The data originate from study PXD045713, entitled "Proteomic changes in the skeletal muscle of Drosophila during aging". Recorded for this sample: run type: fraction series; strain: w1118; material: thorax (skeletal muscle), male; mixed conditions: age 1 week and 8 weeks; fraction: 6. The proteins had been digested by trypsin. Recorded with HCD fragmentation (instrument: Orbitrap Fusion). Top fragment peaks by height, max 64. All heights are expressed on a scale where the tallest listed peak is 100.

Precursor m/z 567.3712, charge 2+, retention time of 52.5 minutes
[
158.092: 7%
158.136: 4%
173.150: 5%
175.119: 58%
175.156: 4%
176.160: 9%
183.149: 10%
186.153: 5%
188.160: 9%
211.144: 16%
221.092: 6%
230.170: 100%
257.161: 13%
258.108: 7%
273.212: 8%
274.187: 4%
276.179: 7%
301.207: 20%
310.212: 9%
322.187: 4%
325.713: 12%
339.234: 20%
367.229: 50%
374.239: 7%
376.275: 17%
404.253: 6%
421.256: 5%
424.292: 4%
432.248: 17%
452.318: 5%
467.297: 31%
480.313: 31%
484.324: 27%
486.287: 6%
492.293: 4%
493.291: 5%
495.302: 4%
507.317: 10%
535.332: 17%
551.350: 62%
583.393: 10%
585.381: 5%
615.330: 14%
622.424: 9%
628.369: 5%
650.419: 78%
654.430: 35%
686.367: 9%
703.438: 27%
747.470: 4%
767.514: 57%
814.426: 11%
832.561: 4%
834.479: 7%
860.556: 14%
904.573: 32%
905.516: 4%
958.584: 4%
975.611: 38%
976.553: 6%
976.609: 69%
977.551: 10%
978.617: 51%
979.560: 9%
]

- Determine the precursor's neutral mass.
  Neutral mass: 1132.728 Da; formula: (m/z − 1.00728) × 2.

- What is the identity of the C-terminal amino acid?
  The residue is arginine (R).

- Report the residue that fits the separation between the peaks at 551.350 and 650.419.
  Measured gap 99.069 versus residue mass 99.068: a match to valine (V).

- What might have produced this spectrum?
  (tmt)-HLAVPLVR
Match confidence: high, 99%

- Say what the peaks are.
  175.119 y1 +R | 274.187 y2 +V | 484.324 y4 +PL | 583.393 y5 +V | 654.430 y6 +A | 767.514 y7 +L | 367.229 b1 +(tmt)-H | 480.313 b2 +L | 551.350 b3 +A | 650.419 b4 +V | 325.713 b4++ | 747.470 b5 +P | 374.239 b5++ | 860.556 b6 +L | 158.092 y1-NH3 | 257.161 y2-NH3 | 467.297 y4-NH3 | 339.234 a1 | 452.318 a2 | 622.424 a4 | 832.561 a6 | 183.149 int PL-CO | 211.144 int PL | 310.212 int VPL | 230.170 whole tag

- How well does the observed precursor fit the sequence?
  The deviation from the calculated m/z of 567.3715 is -0.4 ppm.

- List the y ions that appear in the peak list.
  y1, y2, y4, y5, y6 and y7.